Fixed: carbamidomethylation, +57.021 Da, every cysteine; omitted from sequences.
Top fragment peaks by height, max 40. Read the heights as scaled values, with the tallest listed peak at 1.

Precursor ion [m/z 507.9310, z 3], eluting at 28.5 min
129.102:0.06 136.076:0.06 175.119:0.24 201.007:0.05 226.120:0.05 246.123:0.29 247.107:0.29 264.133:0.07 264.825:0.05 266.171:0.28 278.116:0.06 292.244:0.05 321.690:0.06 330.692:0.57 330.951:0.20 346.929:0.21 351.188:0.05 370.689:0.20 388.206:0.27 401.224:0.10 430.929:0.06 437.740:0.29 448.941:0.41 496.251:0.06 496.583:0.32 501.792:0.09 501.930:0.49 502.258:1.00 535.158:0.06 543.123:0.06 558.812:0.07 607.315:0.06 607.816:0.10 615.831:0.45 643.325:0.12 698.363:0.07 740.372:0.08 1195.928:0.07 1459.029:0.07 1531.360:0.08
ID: QYNNKVDEISRR (0.99)
Chemical formula: C63H104N22O22
Calculated monoisotopic mass: 1520.7696 Da
Intensity explained: 57%
Backbone bonds with an ion: 8 of 11
From protein: Cathepsin K (CTSK, P43235)
Residues whose order the peaks leave open: Q1-Y2, I9-R11
Fragment annotation: imm Y (136.076) | y1 (175.119) | a2 (264.133) | y4 2+ (266.171) | y5-H2O 2+ (321.690) | y5 2+ (330.692) | y6 2+ (388.206) | y3-NH3 (401.224) | y7 2+ (437.740) | y8 2+ (501.792) | prec-H2O 3+ (501.930) | prec-NH3 3+ (502.258) | y9 2+ (558.812) | y10-NH3 2+ (607.315) | y10 2+ (615.831)

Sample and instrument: Source species: Homo sapiens. Cleavage enzyme: trypsin. Spectra were acquired by HCD fragmentation.